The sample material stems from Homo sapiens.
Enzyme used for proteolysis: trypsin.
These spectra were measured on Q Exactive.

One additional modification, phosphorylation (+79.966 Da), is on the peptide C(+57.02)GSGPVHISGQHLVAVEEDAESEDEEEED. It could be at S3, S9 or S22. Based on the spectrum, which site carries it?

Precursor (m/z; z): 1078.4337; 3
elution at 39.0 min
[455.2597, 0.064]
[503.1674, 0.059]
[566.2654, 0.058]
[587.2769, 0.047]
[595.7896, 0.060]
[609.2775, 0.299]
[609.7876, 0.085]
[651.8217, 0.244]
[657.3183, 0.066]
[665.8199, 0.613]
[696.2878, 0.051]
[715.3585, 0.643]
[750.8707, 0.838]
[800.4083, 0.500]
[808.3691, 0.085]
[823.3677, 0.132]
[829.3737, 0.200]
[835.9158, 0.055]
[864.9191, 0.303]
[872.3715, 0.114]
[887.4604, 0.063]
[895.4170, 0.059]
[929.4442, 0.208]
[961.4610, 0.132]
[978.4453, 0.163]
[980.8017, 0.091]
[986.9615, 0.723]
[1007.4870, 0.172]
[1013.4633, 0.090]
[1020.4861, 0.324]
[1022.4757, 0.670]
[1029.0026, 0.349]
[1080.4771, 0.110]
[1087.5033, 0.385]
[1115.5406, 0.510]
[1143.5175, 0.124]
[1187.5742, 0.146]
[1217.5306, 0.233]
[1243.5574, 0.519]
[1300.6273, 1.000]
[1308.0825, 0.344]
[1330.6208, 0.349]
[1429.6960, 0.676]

When tested against b15++ at 750.8707, b19++ at 986.9615 and b14 at 1429.6960, the placement at S22 holds and the placement at S9 does not. b15++ at 750.8707, b19++ at 986.9615 and b14 at 1429.6960 will fit S22 but will not fit S3. The position is S22, as in C(+57.02)GSGPVHISGQHLVAVEEDAES(+79.97)EDEEEED.

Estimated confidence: 99%
Ion assignments: 503.17 [y4-H2O]; 609.28 [b12++]; 657.32 [b13-NH3++]; 665.82 [b13++]; 715.36 [b14++]; 750.87 [b15++]; 800.41 [b16++]; 808.37 [b8]; 864.92 [b17++]; 895.42 [b9]; 929.44 [b18++]; 978.45 [b19-NH3++]; 986.96 [b19++]; 1013.46 [b20-H2O++]; 1022.48 [b20++]; 1080.48 [b11]; 1217.53 [b12]; 1243.56 [b24-H3PO4++]; 1308.08 [b25-H3PO4++]; 1330.62 [b13]; 1429.70 [b14]